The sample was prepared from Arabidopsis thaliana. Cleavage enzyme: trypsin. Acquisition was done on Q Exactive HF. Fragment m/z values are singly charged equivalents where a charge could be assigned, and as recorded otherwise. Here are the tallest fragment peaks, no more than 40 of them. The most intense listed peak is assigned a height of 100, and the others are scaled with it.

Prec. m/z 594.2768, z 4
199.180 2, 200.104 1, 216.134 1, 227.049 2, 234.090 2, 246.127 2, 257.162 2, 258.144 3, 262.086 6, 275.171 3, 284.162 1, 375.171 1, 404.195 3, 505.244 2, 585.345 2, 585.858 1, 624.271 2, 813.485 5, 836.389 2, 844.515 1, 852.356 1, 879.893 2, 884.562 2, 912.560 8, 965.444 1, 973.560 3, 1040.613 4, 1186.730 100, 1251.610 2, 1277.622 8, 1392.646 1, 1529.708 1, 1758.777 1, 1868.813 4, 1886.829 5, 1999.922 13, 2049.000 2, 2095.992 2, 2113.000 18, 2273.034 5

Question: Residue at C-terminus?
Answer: Lysine, written K.

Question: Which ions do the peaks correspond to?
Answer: 404.195 y3 +PC[+57.0215]K, 505.244 y4 +T, 852.356 y7 +M[+15.9949]AE, 965.444 y8 +L, 1277.622 y11 +PSK, 1392.646 y12 +D, 1529.708 y13 +H, 1758.777 y15 +ND, 879.893 y15(2+), 1886.829 y16 +Q, 1999.922 y17 +L, 2113.000 y18 +L, 2273.034 y19 +C[+57.0215], 262.086 b2 +TC[+57.0215], 375.171 b3 +L, 1868.813 y16-18, 2049.000 y18-64, 2095.992 y18-17, 234.090 a2

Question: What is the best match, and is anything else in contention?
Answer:
#1 TC[+57.0215]LLQNDHDPSKLM[+15.9949]AETPC[+57.0215]K (99%)